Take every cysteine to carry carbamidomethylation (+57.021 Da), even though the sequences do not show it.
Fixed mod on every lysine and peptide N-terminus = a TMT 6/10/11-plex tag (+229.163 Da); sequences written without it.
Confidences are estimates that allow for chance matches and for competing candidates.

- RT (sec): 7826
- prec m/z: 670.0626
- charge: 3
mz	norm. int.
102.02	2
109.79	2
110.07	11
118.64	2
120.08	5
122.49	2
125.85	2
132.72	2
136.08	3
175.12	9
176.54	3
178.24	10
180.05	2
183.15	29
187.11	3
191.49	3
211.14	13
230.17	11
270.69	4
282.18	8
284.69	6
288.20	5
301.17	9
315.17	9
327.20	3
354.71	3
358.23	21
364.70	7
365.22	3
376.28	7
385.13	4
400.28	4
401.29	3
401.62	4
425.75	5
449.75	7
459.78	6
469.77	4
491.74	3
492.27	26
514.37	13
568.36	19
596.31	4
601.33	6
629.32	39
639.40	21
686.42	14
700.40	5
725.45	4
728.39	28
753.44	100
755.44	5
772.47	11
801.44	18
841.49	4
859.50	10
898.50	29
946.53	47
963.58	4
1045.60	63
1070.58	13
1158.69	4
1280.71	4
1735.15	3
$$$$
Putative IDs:
1. QPLANPIVSSGNSLLLR - 99%
Elemental formula: C86[13C]4H155N24[15N]O26
Mass error: -1.0 ppm
Taxon: Felis catus
Measured neutral mass: 2007.166 Da
Annotated peaks:
175.12: y1
288.20: y2
401.29: y3
514.37: y4
772.47: y7
859.50: y8
946.53: y9
1045.60: y10
1158.69: y11
358.23: b1
568.36: b3
639.40: b4
753.44: b5
963.58: b7
755.44: y7-NH3
841.49: y8-H2O
725.45: a5
183.15: int PL-CO
187.11: int VS
211.14: int PL
282.18: int PLA
315.17: int NSL
230.17: cleaved tag

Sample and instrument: Sample organism: Felis catus. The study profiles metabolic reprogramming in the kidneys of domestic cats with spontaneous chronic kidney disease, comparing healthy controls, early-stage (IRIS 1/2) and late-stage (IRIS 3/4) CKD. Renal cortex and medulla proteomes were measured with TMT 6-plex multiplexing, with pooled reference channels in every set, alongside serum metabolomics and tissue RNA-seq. The sample: material: kidney medulla. Enzyme: trypsin. Run on Orbitrap Fusion Lumos.